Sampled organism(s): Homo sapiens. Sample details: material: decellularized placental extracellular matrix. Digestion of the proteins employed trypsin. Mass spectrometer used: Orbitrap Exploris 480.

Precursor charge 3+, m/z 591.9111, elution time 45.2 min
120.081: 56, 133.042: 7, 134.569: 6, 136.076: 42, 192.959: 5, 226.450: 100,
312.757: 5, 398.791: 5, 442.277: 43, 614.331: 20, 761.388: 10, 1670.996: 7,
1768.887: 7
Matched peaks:
- 120.081: imm(F)
- 133.042: a1
- 136.076: imm(Y)
- 442.277: y4
- 614.331: y6
- 761.388: y7
Interpretation: C[+57.0215]ELC[+57.0215]DDGYFGDPLGR (low, 60%)
Measured neutral mass: 1772.711 Da